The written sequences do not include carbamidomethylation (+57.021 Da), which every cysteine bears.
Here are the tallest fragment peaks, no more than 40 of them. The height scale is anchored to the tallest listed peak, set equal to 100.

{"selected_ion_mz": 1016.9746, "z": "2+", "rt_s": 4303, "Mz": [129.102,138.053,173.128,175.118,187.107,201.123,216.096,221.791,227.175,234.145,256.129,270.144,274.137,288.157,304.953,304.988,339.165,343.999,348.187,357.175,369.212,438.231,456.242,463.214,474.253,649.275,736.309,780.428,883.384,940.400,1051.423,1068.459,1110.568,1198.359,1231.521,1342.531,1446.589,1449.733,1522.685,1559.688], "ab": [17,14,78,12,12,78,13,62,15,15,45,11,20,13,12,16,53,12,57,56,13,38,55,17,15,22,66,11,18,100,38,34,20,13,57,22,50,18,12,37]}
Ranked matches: {"SLSSVLSQYQGFSGEDGGSK": "very strong"}
Mods: none
Molecular formula: C86H133N23O34
Calculated mass: 2031.9385 Da
Precursor mass error: -1.9 ppm
Precursor neutral mass: 2031.935 Da
Order taken from the database: S1-L2, S4-V5, L6-Q8, G14-E15, S19-K20
Annotated peaks:
- 129.102: y1-H2O+
- 173.128: a2+
- 187.107: internal SV
- 201.123: b2+
- 216.096: internal SQ
- 234.145: y2+
- 270.144: b3-H2O+
- 274.137: y3-NH3+
- 288.157: b3+
- 348.187: y4+
- 357.175: b4-H2O+
- 456.242: b5-H2O+
- 463.214: y5+
- 474.253: b5+
- 649.275: y7+
- 736.309: y8+
- 883.384: y9+
- 940.400: y10+
- 1051.423: y11-NH3+
- 1068.459: y11+
- 1231.521: y12+
- 1559.688: y15+

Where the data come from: Species sampled: Mus musculus. Digestion enzyme: trypsin. MS2 spectra: HCD, acquired on Q Exactive HF.